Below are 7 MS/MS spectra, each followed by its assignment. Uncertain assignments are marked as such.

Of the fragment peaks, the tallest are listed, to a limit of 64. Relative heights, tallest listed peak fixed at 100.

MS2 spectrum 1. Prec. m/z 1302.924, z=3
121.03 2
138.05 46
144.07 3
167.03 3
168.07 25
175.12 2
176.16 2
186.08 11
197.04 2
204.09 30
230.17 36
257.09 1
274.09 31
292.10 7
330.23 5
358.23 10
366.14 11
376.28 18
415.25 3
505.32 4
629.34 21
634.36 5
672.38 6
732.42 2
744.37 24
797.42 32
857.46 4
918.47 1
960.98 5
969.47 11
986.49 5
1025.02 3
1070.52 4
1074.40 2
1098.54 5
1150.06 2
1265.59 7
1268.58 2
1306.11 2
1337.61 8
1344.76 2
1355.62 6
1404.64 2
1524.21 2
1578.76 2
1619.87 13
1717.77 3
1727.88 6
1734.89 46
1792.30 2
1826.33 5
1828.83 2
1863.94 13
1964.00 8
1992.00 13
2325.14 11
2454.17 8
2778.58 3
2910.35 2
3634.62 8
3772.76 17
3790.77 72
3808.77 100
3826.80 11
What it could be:
1) [TMT6plex]-QGVDDIEK[TMT6plex]FEDEGAGFEESS[Phospho]ETGDYEEK[TMT6plex] (confidence 0.70)
2) [TMT6plex]-QGVDDIEK[TMT6plex]FEDEGAGFEES[Phospho]SETGDYEEK[TMT6plex] (confidence 0.30)
Too few site-determining ions to place the modification firmly.
Precursor neutral mass: 3905.750 Da
Fragment annotation for the first candidate:
121.03 2 unassigned
138.05 46 unassigned
144.07 3 unassigned
167.03 3 unassigned
168.07 25 unassigned
175.12 2 unassigned
176.16 2 unassigned
186.08 11 unassigned
197.04 2 unassigned
204.09 30 unassigned
230.17 36 intact tag
257.09 1 unassigned
274.09 31 unassigned
292.10 7 unassigned
330.23 5 a1
358.23 10 b1
366.14 11 unassigned
376.28 18 y1
415.25 3 b2
505.32 4 y2
629.34 21 b4
634.36 5 y3
672.38 6 b8 2+
732.42 2 unassigned
744.37 24 b5
797.42 32 y4
857.46 4 b6
918.47 1 unassigned
960.98 5 b13 2+
969.47 11 y6
986.49 5 b7
1025.02 3 b15 2+
1070.52 4 y7
1074.40 2 unassigned
1098.54 5 b16 2+
1150.06 2 unassigned
1265.59 7 unassigned
1268.58 2 y9-H3PO4
1306.11 2 unassigned
1337.61 8 unassigned
1344.76 2 unassigned
1355.62 6 y10-H3PO4
1404.64 2 unassigned
1524.21 2 unassigned
1578.76 2 unassigned
1619.87 13 b10
1717.77 3 unassigned
1727.88 6 unassigned
1734.89 46 b11
1792.30 2 unassigned
1826.33 5 unassigned
1828.83 2 unassigned
1863.94 13 b12
1964.00 8 a14
1992.00 13 b14
2325.14 11 b17
2454.17 8 b18
2778.58 3 unassigned
2910.35 2 unassigned
3634.62 8 unassigned
3772.76 17 unassigned
3790.77 72 unassigned
3808.77 100 unassigned
3826.80 11 unassigned

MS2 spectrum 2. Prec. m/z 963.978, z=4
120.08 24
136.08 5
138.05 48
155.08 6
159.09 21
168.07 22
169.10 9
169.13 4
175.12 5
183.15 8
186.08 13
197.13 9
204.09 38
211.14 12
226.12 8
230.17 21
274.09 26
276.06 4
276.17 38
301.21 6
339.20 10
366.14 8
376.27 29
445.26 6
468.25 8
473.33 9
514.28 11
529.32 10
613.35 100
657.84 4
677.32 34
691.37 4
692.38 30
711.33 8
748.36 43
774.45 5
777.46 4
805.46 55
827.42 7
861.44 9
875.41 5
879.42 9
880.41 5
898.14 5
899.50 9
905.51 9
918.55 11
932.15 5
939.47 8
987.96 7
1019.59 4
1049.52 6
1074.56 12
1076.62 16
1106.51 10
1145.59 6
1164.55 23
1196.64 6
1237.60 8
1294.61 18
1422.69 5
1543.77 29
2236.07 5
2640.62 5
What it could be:
1) [TMT6plex]-SQS[Phospho]VPASTGLGWGSGLVAPLQEGSIDSTLAGTQDTR (confidence 0.90)
Molecular formula: C158[13C]4H264N44[15N]O61P | Precursor neutral mass: 3851.883 Da
Fragment annotation:
120.08 24 unassigned
136.08 5 unassigned
138.05 48 unassigned
155.08 6 unassigned
159.09 21 immonium W
168.07 22 unassigned
169.10 9 unassigned
169.13 4 unassigned
175.12 5 y1
183.15 8 unassigned
186.08 13 unassigned
197.13 9 unassigned
204.09 38 unassigned
211.14 12 unassigned
226.12 8 unassigned
230.17 21 intact tag
274.09 26 unassigned
276.06 4 unassigned
276.17 38 y2
301.21 6 unassigned
339.20 10 int(PLQ)
366.14 8 unassigned
376.27 29 unassigned
445.26 6 b2
468.25 8 int(PLQE)
473.33 9 unassigned
514.28 11 b3-H3PO4
529.32 10 unassigned
613.35 100 b4-H3PO4
657.84 4 unassigned
677.32 34 y6
691.37 4 unassigned
692.38 30 unassigned
711.33 8 b4
748.36 43 y7
774.45 5 unassigned
777.46 4 unassigned
805.46 55 unassigned
827.42 7 unassigned
861.44 9 y8
875.41 5 unassigned
879.42 9 b6
880.41 5 unassigned
898.14 5 unassigned
899.50 9 unassigned
905.51 9 unassigned
918.55 11 unassigned
932.15 5 unassigned
939.47 8 unassigned
987.96 7 unassigned
1019.59 4 unassigned
1049.52 6 y10
1074.56 12 unassigned
1076.62 16 unassigned
1106.51 10 b9-H2O
1145.59 6 unassigned
1164.55 23 y11
1196.64 6 b11-H3PO4
1237.60 8 b10
1294.61 18 b11
1422.69 5 unassigned
1543.77 29 unassigned
2236.07 5 unassigned
2640.62 5 unassigned

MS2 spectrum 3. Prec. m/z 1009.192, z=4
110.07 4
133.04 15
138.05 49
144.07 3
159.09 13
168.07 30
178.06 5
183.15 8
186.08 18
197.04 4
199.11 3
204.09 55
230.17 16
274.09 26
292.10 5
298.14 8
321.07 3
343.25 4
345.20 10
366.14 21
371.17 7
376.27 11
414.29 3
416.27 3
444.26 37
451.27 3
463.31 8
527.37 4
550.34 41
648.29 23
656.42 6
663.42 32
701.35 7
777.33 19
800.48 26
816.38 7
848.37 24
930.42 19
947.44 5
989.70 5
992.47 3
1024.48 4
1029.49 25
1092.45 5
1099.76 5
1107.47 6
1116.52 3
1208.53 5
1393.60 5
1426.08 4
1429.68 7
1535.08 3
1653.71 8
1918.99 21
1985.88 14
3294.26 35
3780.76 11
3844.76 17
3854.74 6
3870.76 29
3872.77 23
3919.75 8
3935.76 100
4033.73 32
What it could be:
1) [TMT6plex]-IALESEGRPEEQM[Oxidation]ES[Phospho]DNC[Carbamidomethyl]SGGDDDWTHLSSK[TMT6plex] (confidence 0.35)
2) [TMT6plex]-IALESEGRPEEQM[Oxidation]ESDNC[Carbamidomethyl]S[Phospho]GGDDDWTHLSSK[TMT6plex] (confidence 0.30)
3) [TMT6plex]-IALES[Phospho]EGRPEEQM[Oxidation]ESDNC[Carbamidomethyl]SGGDDDWTHLSSK[TMT6plex] (confidence 0.15)
Too few site-determining ions to place the modification firmly.
Precursor neutral mass: 4032.739 Da
Fragment annotation for the first candidate:
110.07 4 immonium H
133.04 15 immonium C(cam)
138.05 49 unassigned
144.07 3 unassigned
159.09 13 immonium W
168.07 30 unassigned
178.06 5 unassigned
183.15 8 unassigned
186.08 18 unassigned
197.04 4 unassigned
199.11 3 unassigned
204.09 55 unassigned
230.17 16 intact tag
274.09 26 unassigned
292.10 5 unassigned
298.14 8 unassigned
321.07 3 unassigned
343.25 4 b1
345.20 10 unassigned
366.14 21 unassigned
371.17 7 unassigned
376.27 11 y1
414.29 3 b2
416.27 3 unassigned
444.26 37 unassigned
451.27 3 y6 2+
463.31 8 y2
527.37 4 b3
550.34 41 y3
648.29 23 unassigned
656.42 6 b4
663.42 32 y4
701.35 7 unassigned
777.33 19 unassigned
800.48 26 y5
816.38 7 unassigned
848.37 24 unassigned
930.42 19 unassigned
947.44 5 unassigned
989.70 5 unassigned
992.47 3 unassigned
1024.48 4 unassigned
1029.49 25 unassigned
1092.45 5 unassigned
1099.76 5 unassigned
1107.47 6 unassigned
1116.52 3 unassigned
1208.53 5 unassigned
1393.60 5 unassigned
1426.08 4 y23-H3PO4 2+
1429.68 7 unassigned
1535.08 3 unassigned
1653.71 8 unassigned
1918.99 21 unassigned
1985.88 14 unassigned
3294.26 35 unassigned
3780.76 11 unassigned
3844.76 17 unassigned
3854.74 6 unassigned
3870.76 29 unassigned
3872.77 23 unassigned
3919.75 8 unassigned
3935.76 100 unassigned
4033.73 32 parent

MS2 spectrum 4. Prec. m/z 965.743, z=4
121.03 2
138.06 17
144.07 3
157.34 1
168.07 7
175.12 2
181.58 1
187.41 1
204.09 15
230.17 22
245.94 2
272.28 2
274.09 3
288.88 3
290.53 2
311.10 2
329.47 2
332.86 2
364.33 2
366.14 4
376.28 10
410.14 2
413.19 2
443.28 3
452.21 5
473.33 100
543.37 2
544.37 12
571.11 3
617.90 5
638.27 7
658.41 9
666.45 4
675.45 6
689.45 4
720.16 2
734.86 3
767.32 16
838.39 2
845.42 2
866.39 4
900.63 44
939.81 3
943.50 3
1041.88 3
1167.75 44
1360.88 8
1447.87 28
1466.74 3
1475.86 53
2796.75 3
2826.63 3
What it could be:
1) [TMT6plex]-SILK[TMT6plex]PST[Phospho]PIPPQEGEEVGESSEEQDNAPK[TMT6plex] (confidence 0.60)
2) [TMT6plex]-SILK[TMT6plex]PS[Phospho]TPIPPQEGEEVGESSEEQDNAPK[TMT6plex] (confidence 0.30)
Too few site-determining ions to place the modification firmly.
Precursor neutral mass: 3858.943 Da
Fragment annotation for the first candidate:
121.03 2 unassigned
138.06 17 unassigned
144.07 3 unassigned
157.34 1 unassigned
168.07 7 unassigned
175.12 2 unassigned
181.58 1 unassigned
187.41 1 unassigned
204.09 15 unassigned
230.17 22 intact tag
245.94 2 unassigned
272.28 2 unassigned
274.09 3 unassigned
288.88 3 unassigned
290.53 2 unassigned
311.10 2 unassigned
329.47 2 unassigned
332.86 2 unassigned
364.33 2 unassigned
366.14 4 unassigned
376.28 10 y1
410.14 2 unassigned
413.19 2 unassigned
443.28 3 unassigned
452.21 5 int(PPQE)
473.33 100 y2
543.37 2 b3
544.37 12 y3
571.11 3 unassigned
617.90 5 unassigned
638.27 7 int(PPQEGE)
658.41 9 y4
666.45 4 unassigned
675.45 6 unassigned
689.45 4 b9-H3PO4 2+
720.16 2 unassigned
734.86 3 unassigned
767.32 16 unassigned
838.39 2 unassigned
845.42 2 unassigned
866.39 4 unassigned
900.63 44 b4
939.81 3 unassigned
943.50 3 unassigned
1041.88 3 unassigned
1167.75 44 b7-H3PO4
1360.88 8 unassigned
1447.87 28 a9
1466.74 3 unassigned
1475.86 53 b9
2796.75 3 unassigned
2826.63 3 unassigned

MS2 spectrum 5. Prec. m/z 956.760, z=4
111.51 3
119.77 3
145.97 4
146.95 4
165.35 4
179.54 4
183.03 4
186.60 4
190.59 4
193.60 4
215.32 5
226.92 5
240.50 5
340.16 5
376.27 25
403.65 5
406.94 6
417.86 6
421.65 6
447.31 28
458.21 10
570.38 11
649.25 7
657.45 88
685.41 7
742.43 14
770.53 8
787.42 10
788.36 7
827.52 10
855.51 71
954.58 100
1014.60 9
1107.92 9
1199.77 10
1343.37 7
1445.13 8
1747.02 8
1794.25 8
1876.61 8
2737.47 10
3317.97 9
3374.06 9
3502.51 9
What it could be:
1) [TMT6plex]-IQDVGLVPM[Oxidation]GGVM[Oxidation]SGAVPAAAAQEAVEEDIPIAK[TMT6plex] (confidence 0.90)
Molecular formula: C161[13C]8H281N39[15N]2O54S2 | Precursor neutral mass: 3823.011 Da
Fragment annotation:
111.51 3 unassigned
119.77 3 unassigned
145.97 4 unassigned
146.95 4 unassigned
165.35 4 unassigned
179.54 4 unassigned
183.03 4 unassigned
186.60 4 unassigned
190.59 4 unassigned
193.60 4 unassigned
215.32 5 unassigned
226.92 5 unassigned
240.50 5 unassigned
340.16 5 unassigned
376.27 25 y1
403.65 5 unassigned
406.94 6 unassigned
417.86 6 unassigned
421.65 6 unassigned
447.31 28 y2
458.21 10 int(PM[Oxidation]GGV)
570.38 11 unassigned
649.25 7 unassigned
657.45 88 y4
685.41 7 b4
742.43 14 b5
770.53 8 y5
787.42 10 unassigned
788.36 7 unassigned
827.52 10 a6
855.51 71 b6
954.58 100 b7
1014.60 9 y7
1107.92 9 unassigned
1199.77 10 unassigned
1343.37 7 unassigned
1445.13 8 unassigned
1747.02 8 unassigned
1794.25 8 unassigned
1876.61 8 unassigned
2737.47 10 unassigned
3317.97 9 unassigned
3374.06 9 unassigned
3502.51 9 unassigned

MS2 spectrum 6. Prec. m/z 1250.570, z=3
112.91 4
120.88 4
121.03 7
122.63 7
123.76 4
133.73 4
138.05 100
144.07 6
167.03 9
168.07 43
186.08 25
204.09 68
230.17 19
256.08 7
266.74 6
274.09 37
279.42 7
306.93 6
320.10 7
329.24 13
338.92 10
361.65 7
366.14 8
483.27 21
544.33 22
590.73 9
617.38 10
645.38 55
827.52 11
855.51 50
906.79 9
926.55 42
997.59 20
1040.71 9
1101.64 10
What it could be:
1) [TMT6plex]-VSQTPIAAGTGPNFSLSDLESSSYYSM[Oxidation]S[Phospho]PGAM[Oxidation]R (confidence 0.20)
2) [TMT6plex]-VSQTPIAAGTGPNFSLSDLESSSY[Phospho]YSM[Oxidation]SPGAM[Oxidation]R (confidence 0.05)
3) [TMT6plex]-VSQTPIAAGTGPNFSLSDLESSSYY[Phospho]SM[Oxidation]SPGAM[Oxidation]R (confidence 0.05)
4) [TMT6plex]-VSQTPIAAGTGPNFSLSDLESSSYYS[Phospho]M[Oxidation]SPGAM[Oxidation]R (confidence 0.05)
Too few site-determining ions to place the modification firmly.
Precursor neutral mass: 3748.688 Da
Fragment annotation for the first candidate:
112.91 4 unassigned
120.88 4 unassigned
121.03 7 unassigned
122.63 7 unassigned
123.76 4 unassigned
133.73 4 unassigned
138.05 100 unassigned
144.07 6 unassigned
167.03 9 unassigned
168.07 43 unassigned
186.08 25 unassigned
204.09 68 unassigned
230.17 19 intact tag
256.08 7 unassigned
266.74 6 unassigned
274.09 37 unassigned
279.42 7 unassigned
306.93 6 unassigned
320.10 7 unassigned
329.24 13 b1
338.92 10 unassigned
361.65 7 unassigned
366.14 8 unassigned
483.27 21 y5-CH4SO
544.33 22 b3
590.73 9 unassigned
617.38 10 a4
645.38 55 b4
827.52 11 a6
855.51 50 b6
906.79 9 unassigned
926.55 42 b7
997.59 20 b8
1040.71 9 unassigned
1101.64 10 unassigned

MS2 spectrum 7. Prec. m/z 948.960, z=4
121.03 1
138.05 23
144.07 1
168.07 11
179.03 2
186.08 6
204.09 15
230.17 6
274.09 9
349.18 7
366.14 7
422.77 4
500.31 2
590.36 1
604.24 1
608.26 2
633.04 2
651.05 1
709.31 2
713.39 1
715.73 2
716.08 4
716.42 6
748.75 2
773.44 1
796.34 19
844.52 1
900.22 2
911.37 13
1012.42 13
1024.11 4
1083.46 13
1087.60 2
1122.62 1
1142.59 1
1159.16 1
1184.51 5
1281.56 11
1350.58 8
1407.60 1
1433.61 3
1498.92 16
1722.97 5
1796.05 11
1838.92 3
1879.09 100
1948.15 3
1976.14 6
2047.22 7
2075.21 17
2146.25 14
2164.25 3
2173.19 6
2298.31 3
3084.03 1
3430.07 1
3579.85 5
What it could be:
1) [TMT6plex]-QEK[TMT6plex]PAEK[TMT6plex]PAET[Phospho]PVATS[Phospho]PTATDSTSGDSSR (confidence 0.95)
Molecular formula: C144[13C]12H259N38[15N]3O63P2 | Precursor neutral mass: 3791.811 Da
Fragment annotation:
121.03 1 unassigned
138.05 23 unassigned
144.07 1 unassigned
168.07 11 unassigned
179.03 2 unassigned
186.08 6 unassigned
204.09 15 unassigned
230.17 6 intact tag
274.09 9 unassigned
349.18 7 y3
366.14 7 unassigned
422.77 4 b3 2+
500.31 2 b7 3+
590.36 1 unassigned
604.24 1 unassigned
608.26 2 y6
633.04 2 unassigned
651.05 1 unassigned
709.31 2 y7
713.39 1 unassigned
715.73 2 unassigned
716.08 4 unassigned
716.42 6 unassigned
748.75 2 b14 3+
773.44 1 unassigned
796.34 19 y8
844.52 1 b3
900.22 2 unassigned
911.37 13 y9
1012.42 13 y10
1024.11 4 unassigned
1083.46 13 y11
1087.60 2 unassigned
1122.62 1 b14 2+
1142.59 1 unassigned
1159.16 1 unassigned
1184.51 5 y12
1281.56 11 y13
1350.58 8 y14-H3PO4
1407.60 1 unassigned
1433.61 3 unassigned
1498.92 16 b7
1722.97 5 unassigned
1796.05 11 b10
1838.92 3 unassigned
1879.09 100 b11-H3PO4
1948.15 3 unassigned
1976.14 6 b12-H3PO4
2047.22 7 unassigned
2075.21 17 b13-H3PO4
2146.25 14 b14-H3PO4
2164.25 3 unassigned
2173.19 6 b13
2298.31 3 unassigned
3084.03 1 unassigned
3430.07 1 unassigned
3579.85 5 unassigned

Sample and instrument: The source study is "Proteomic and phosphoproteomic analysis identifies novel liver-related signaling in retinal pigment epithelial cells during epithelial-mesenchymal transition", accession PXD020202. Sampled organism(s): Homo sapiens. The proteins underwent trypsin digestion. Instrument used: Q Exactive. Where isotope peaks gave a fragment's charge, it was converted to its singly charged m/z.